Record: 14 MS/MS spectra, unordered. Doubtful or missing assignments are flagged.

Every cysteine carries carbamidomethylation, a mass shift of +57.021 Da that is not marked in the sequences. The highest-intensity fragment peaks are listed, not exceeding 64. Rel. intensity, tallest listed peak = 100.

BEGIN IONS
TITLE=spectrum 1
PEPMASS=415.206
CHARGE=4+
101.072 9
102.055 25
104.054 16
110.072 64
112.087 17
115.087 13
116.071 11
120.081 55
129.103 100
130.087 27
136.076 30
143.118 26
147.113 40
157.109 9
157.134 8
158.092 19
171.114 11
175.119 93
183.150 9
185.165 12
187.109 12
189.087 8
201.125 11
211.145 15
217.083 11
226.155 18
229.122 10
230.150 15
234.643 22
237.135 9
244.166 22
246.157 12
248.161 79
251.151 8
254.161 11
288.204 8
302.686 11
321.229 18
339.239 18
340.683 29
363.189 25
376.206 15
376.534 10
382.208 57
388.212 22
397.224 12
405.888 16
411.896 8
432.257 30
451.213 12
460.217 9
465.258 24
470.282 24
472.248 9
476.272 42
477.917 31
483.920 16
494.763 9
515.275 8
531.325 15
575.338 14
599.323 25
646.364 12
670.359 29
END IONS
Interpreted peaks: no ion series assigned
Match: unidentified
Measured neutral mass: 1656.795 Da

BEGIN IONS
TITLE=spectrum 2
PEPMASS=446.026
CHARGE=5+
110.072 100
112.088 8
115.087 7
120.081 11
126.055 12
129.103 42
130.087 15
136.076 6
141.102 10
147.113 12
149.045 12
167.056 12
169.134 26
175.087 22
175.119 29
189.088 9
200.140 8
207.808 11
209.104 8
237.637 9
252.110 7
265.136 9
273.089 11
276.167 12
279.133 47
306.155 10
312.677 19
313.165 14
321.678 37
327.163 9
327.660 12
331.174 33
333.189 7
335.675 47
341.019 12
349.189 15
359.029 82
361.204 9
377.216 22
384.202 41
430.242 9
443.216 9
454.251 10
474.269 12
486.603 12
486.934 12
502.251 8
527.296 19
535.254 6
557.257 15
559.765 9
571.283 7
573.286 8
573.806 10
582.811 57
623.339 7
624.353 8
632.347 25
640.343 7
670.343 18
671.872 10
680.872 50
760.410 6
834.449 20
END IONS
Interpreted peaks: no ion series assigned
Match: unknown
Measured neutral mass: 2225.094 Da

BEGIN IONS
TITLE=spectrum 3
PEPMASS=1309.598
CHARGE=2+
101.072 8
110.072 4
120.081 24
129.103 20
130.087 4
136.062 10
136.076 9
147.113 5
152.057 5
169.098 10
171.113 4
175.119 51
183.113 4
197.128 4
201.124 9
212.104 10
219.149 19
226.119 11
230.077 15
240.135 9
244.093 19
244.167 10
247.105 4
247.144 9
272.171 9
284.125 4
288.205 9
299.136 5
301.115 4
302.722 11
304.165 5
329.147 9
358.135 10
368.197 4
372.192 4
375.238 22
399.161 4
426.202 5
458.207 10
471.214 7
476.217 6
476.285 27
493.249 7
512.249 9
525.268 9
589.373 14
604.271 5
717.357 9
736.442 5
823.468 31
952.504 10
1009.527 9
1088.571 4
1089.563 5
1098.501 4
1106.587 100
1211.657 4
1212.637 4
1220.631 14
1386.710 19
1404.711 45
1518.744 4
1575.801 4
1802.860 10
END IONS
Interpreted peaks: no ion series assigned
Match: unidentified
Measured neutral mass: 2617.181 Da

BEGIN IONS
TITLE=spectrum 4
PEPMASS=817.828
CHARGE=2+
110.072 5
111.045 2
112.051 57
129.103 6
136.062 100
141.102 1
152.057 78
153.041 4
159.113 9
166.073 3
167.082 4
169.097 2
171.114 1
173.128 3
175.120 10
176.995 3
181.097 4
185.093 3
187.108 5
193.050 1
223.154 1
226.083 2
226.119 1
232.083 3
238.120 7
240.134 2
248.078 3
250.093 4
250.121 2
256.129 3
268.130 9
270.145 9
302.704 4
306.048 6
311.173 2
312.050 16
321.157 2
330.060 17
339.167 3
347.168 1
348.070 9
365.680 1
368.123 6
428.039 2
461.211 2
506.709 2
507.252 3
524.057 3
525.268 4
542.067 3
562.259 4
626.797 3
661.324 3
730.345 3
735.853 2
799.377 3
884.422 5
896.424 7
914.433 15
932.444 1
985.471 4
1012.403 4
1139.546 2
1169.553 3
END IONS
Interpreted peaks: 175.120 (y1), 347.168 (y3), 461.211 (y4), 562.259 (y5), 661.324 (y6), 1012.403 (y9), 506.709 (y9 2+), 187.108 (b2), 368.123 (b3), 730.345 (y7-H3PO4), 365.680 (y7-H3PO4 2+), 914.433 (y9-H3PO4), 985.471 (y10-H3PO4), 1169.553 (y12-H3PO4), 169.097 (b2-H2O), 270.145 (b3-H3PO4), 525.268 (b6-H3PO4), 159.113 (a2)
Match: SVT[Phospho]PSAPSS[Phospho]VTNGDR (confidence 80%) or S[Phospho]VTPSAPSS[Phospho]VTNGDR (confidence 10%) or SVT[Phospho]PSAPS[Phospho]SVTNGDR (confidence 5%)
Measured neutral mass: 1633.641 Da

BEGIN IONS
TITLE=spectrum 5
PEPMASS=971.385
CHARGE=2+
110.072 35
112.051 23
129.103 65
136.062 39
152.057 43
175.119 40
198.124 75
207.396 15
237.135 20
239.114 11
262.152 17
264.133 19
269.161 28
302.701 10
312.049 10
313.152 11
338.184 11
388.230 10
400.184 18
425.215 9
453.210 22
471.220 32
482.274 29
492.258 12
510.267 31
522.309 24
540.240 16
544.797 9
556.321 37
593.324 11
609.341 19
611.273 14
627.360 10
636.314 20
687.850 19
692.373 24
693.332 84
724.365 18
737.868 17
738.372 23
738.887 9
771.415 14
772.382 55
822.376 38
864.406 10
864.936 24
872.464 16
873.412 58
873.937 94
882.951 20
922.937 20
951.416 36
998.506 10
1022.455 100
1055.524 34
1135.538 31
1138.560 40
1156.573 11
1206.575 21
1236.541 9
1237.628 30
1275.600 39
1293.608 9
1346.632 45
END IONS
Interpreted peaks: 175.119 (y1), 262.152 (y2), 425.215 (y3), 636.314 (y5), 693.332 (y6), 822.376 (y7), 951.416 (y8), 1022.455 (y9), 1135.538 (y10), 1206.575 (y11), 1275.600 (y12-H3PO4), 1346.632 (y13-H3PO4), 737.868 (y14-H3PO4 2+), 400.184 (b4-H3PO4), 471.220 (b5-H3PO4), 738.372 (y14-H3PO4 2+ 13C)
Match: S[Phospho]DSKAS[Phospho]AIAEEGPNYSR (confidence 70%) or SDS[Phospho]KAS[Phospho]AIAEEGPNYSR (confidence 30%)
Measured neutral mass: 1940.755 Da

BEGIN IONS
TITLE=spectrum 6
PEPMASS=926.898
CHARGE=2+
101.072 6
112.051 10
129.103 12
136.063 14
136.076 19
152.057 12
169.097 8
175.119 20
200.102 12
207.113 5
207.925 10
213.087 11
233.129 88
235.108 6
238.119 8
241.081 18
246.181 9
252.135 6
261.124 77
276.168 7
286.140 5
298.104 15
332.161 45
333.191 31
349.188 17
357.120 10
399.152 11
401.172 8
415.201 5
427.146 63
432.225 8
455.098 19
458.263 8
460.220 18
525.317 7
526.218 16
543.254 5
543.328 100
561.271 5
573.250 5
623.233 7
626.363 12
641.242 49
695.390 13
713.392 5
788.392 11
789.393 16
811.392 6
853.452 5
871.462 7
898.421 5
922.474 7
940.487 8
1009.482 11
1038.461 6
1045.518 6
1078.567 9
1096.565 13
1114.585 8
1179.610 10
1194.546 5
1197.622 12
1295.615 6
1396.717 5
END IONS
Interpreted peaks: 175.119 (y1), 276.168 (y2), 333.191 (y3), 543.328 (y5), 261.124 (b2), 332.161 (b3), 460.220 (b4), 561.271 (b5), 525.317 (y5-H2O), 626.363 (y6-H3PO4), 713.392 (y7-H3PO4), 871.462 (y9-H3PO4), 1038.461 (y10-H3PO4), 1194.546 (y12-H3PO4), 1295.615 (y13-H3PO4), 543.254 (b5-H2O), 233.129 (a2), 432.225 (a4), 200.102 (AQ internal), 207.113 (YA-CO internal), 235.108 (YA internal), 101.072 (immonium Q), 136.076 (immonium Y)
Match: PYAQTGVS[Phospho]GTST[Phospho]PIGTR (confidence 85%) or PYAQTGVS[Phospho]GTS[Phospho]TPIGTR (confidence 5%)
Share of listed intensity explained: 50% | Measured neutral mass: 1851.781 Da

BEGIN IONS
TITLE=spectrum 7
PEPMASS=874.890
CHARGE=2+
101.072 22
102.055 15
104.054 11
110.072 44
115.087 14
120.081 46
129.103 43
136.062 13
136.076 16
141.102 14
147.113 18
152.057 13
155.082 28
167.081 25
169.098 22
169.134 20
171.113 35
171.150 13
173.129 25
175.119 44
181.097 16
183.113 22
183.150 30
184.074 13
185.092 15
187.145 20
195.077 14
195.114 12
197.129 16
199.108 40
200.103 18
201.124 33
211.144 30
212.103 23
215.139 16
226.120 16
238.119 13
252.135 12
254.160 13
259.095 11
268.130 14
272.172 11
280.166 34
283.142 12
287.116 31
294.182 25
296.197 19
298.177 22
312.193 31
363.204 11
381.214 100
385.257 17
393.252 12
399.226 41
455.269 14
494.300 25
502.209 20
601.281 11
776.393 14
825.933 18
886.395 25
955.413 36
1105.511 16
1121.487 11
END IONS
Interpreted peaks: 287.116 (y2), 502.209 (y4), 601.281 (y5), 886.395 (y8), 199.108 (b2), 312.193 (b3), 399.226 (b4), 955.413 (y9-H3PO4), 181.097 (b2-H2O), 294.182 (b3-H2O), 381.214 (b4-H2O), 494.300 (b5-H2O), 171.113 (a2), 280.166 (PLS-H2O internal), 298.177 (PLS internal), 101.072 (immonium Q), 104.054 (immonium M), 110.072 (immonium H)
Match: TPLSIPSS[Phospho]PGMVSQHM (confidence 85%) or TPLSIPS[Phospho]SPGMVSQHM (confidence 15%)
Share of listed intensity explained: 40% | Measured neutral mass: 1747.765 Da

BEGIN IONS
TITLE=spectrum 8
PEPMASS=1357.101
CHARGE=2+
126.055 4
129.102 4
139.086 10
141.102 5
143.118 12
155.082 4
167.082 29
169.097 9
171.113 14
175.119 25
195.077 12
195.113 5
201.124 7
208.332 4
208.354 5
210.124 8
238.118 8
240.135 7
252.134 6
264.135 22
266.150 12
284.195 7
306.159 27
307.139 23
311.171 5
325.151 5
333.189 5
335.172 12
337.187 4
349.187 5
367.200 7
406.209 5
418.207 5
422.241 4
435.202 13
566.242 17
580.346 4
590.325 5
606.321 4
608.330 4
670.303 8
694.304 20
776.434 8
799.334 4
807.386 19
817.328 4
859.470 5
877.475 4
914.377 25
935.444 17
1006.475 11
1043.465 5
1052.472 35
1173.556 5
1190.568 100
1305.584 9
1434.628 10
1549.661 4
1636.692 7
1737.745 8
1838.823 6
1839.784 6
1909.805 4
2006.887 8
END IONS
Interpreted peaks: no ion series assigned
Match: no peptide assigned
Measured neutral mass: 2712.187 Da

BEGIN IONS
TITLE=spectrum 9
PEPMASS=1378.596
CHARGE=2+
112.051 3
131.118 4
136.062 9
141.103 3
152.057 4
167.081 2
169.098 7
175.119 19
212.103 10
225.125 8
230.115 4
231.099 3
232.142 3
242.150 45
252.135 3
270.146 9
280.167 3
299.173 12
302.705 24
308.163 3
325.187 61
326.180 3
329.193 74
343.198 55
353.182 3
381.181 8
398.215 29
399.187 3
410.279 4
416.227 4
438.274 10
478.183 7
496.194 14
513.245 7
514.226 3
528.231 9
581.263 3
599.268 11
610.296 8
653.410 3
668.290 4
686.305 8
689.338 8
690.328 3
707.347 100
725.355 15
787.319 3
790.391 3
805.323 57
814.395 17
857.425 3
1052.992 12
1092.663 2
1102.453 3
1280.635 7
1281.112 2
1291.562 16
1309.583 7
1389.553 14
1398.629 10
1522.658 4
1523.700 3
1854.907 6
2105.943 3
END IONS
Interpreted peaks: no ion series assigned
Match: unknown
Measured neutral mass: 2755.177 Da

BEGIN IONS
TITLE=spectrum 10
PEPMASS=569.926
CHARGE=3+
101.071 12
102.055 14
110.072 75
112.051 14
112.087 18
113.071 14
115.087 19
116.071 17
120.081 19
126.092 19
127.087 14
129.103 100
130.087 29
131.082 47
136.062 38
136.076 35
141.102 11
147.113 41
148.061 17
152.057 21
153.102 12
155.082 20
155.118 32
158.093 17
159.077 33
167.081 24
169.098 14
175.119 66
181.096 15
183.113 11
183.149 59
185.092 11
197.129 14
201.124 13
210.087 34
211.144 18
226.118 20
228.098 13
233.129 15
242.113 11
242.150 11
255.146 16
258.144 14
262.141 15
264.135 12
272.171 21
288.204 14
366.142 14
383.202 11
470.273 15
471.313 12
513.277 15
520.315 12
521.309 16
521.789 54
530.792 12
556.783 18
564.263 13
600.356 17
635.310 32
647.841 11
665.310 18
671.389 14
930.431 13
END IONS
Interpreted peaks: 147.113 (y1), 262.141 (y2), 564.263 (y5), 665.310 (y6), 930.431 (y8), 635.310 (y11 2+), 159.077 (b2), 129.103 (y1-H2O), 130.087 (y1-NH3), 228.098 (b3-H3PO4), 131.082 (a2), 101.071 (immonium Q), 102.055 (immonium E), 110.072 (immonium H)
Match: ASS[Phospho]LPIEHQTTSNDK (confidence 85%) or AS[Phospho]SLPIEHQTTSNDK (confidence 15%)
Share of listed intensity explained: 32% | Measured neutral mass: 1706.756 Da

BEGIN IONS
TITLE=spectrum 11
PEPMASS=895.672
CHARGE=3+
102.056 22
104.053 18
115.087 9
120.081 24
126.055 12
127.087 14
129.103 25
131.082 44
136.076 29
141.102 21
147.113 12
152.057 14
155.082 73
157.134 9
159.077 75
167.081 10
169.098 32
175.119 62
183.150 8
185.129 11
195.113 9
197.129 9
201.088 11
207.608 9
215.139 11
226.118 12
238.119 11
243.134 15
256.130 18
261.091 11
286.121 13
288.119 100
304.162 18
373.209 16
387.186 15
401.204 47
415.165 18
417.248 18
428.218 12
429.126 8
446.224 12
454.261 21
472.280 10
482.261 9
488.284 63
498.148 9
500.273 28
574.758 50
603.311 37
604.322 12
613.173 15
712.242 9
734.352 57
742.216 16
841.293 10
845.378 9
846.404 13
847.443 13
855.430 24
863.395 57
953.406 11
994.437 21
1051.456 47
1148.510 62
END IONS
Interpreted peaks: 175.119 (y1), 304.162 (y2), 417.248 (y3), 488.284 (y4), 603.311 (y5), 734.352 (y6), 863.395 (y7), 994.437 (y8), 1051.456 (y9), 1148.510 (y10), 574.758 (y10 2+), 159.077 (b2), 288.119 (b3), 401.204 (b4), 500.273 (b5), 845.378 (y7-H2O), 482.261 (b5-H2O), 131.082 (a2), 373.209 (a4), 472.280 (a5), 127.087 (PG-CO internal), 155.082 (PG internal), 157.134 (AL-CO internal), 185.129 (AL internal), 201.088 (AE internal), 215.139 (EI-CO internal), 243.134 (EI internal), 261.091 (ME internal), 286.121 (PGM internal), 415.165 (EPGM internal), 102.056 (immonium E), 104.053 (immonium M), 604.322 (y5 13C)
Match: SAEIVVDS[Phospho]DES[Phospho]DEPGMEMDALER as its M+1 isotope (confidence 99%)
Share of listed intensity explained: 70% | Measured neutral mass: 2683.994 Da (M+1 peak)

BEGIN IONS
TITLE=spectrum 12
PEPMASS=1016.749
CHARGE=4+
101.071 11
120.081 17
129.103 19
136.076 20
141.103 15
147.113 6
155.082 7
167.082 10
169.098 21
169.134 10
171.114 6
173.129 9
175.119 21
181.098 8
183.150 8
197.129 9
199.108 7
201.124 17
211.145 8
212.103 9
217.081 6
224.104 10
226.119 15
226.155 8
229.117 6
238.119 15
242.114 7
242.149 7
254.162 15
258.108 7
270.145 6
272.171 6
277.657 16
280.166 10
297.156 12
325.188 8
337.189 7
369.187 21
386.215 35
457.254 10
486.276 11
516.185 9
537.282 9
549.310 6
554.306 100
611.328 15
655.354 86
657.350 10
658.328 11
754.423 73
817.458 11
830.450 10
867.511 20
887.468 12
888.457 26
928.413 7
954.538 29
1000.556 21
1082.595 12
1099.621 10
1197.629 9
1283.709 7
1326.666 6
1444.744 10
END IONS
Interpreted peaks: no ion series assigned
Match: not identified
Measured neutral mass: 4062.967 Da

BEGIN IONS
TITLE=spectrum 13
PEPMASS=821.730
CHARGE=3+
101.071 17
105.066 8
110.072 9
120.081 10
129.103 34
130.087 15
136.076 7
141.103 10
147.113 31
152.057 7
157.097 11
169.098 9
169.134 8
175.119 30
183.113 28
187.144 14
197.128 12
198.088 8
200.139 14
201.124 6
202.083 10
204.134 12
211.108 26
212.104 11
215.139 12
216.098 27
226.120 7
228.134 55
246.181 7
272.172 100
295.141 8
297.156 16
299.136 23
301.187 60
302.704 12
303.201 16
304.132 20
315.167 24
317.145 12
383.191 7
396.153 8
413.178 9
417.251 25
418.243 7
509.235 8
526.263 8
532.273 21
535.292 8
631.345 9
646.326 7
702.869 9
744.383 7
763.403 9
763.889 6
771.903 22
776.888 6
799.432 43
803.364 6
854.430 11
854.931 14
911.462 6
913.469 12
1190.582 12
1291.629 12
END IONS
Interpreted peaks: no ion series assigned
Match: none found
Measured neutral mass: 2462.168 Da

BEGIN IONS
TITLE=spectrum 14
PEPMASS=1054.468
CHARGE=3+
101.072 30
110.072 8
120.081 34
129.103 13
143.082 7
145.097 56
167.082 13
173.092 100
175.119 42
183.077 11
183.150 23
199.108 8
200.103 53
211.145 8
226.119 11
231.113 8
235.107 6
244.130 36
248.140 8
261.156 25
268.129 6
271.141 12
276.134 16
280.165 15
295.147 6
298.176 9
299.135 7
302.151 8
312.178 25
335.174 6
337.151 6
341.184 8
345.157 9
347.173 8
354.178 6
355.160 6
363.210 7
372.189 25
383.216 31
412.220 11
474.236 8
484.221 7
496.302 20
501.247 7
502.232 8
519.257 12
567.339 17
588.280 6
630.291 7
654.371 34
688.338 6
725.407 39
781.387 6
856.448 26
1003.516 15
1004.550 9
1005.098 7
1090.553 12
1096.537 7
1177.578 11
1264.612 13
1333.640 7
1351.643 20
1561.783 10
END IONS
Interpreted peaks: no ion series assigned
Match: no reliable match
Measured neutral mass: 3160.382 Da

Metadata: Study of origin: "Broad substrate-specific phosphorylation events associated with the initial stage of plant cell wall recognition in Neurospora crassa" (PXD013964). Species: Neurospora crassa. MS/MS acquired on Q Exactive.